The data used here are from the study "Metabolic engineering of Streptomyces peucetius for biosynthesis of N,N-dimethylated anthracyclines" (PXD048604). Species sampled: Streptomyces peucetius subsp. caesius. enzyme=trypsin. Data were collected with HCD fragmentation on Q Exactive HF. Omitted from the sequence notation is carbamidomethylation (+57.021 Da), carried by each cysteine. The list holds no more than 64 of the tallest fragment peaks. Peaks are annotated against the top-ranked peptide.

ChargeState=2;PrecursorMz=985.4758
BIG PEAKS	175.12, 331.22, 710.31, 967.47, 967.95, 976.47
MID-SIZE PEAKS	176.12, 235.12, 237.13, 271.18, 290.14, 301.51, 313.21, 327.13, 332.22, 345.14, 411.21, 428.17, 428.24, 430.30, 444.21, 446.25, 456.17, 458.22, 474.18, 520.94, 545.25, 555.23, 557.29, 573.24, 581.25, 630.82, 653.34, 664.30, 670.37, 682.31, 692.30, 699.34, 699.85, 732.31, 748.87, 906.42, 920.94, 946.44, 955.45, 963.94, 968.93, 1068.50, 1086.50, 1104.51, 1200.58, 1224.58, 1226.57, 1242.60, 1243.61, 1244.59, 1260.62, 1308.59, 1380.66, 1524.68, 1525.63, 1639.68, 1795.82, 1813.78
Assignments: {"175.12": "y1+", "331.22": "y2+", "446.25": "y3+", "1260.62": "y11+", "630.82": "y11++", "699.34": "y12++", "748.87": "y13++", "920.94": "y17++", "345.14": "b4+", "474.18": "b5+", "573.24": "b6+", "710.31": "b7+", "906.42": "b9+", "1524.68": "b15+", "1795.82": "b17+", "313.21": "y2-H2O+", "428.24": "y3-H2O+", "732.31": "y6-NH3+", "946.44": "y8-NH3+", "1242.60": "y11-H2O+", "1243.61": "y11-NH3+", "1380.66": "y12-NH3+", "327.13": "b4-H2O+", "456.17": "b5-H2O+", "555.23": "b6-H2O+", "692.30": "b7-H2O+", "545.25": "a6+", "682.31": "a7+", "976.47": "prec-H2O++", "235.12": "int(HP)", "237.13": "int(VH)", "176.12": "y1+ 13C"}
First choice: ESGAEVHPVTLTGMDDRR
P(correct): 99%
Modified residues: none
Intensity explained: 65%
Observed mass: 1968.937 Da
Order not shown by the fragments: S2-A4, P8-V9, T10-D15